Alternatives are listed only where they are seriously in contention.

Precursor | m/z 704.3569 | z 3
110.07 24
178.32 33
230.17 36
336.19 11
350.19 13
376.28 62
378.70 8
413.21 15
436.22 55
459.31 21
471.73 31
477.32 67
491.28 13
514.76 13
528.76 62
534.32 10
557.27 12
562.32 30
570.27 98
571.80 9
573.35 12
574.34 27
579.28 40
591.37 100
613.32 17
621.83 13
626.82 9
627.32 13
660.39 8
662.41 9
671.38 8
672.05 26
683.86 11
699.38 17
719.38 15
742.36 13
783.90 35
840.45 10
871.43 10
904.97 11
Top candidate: (tmt)-FNAHGDANTIVC(triox)NTK(tmt), high
Monoisotopic mass: 2110.0519 Da; Explained intensity: 76%; Backbone bonds with an ion: 12 of 14; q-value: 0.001; Protein: Galectin-1 (Lgals1, P16045); Location: 50-64; Measured neutral mass: 2110.049 Da; Residues whose order the peaks leave open: F1-N2, I10-V11
Labelled peaks: y3 at 591.37 | b9-18^2 at 570.27 | y2 at 477.32 | b8^2 at 528.76 | y1 at 376.28 | b6^2 at 436.22 | b9^2 at 579.28 | whole tag at 230.17 | b7^2 at 471.73 | b3 at 562.32 | y3-17 at 574.34 | imm H at 110.07 | y2-18 at 459.31 | b4 at 699.38 | b10-18^2 13C at 627.32 | y4 at 742.36 | b2 at 491.28 | b4^2 at 350.19 | y3-18 at 573.35 | a3 at 534.32 | b6 at 871.43 | b10-18^2 at 626.82 | a4 at 671.38 | b5^2 at 378.70

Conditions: organism=Mus musculus. Recorded for this sample: strain: C57BL/6J; material: quadriceps muscle; extract: TiO2 phosphopeptide enrichment (acetyl-lysine flow-through); sex: female; mixed groups: young, aged, aged + Corylin, pooled reference. The digest was prepared with trypsin. Data were collected on Orbitrap Fusion Lumos.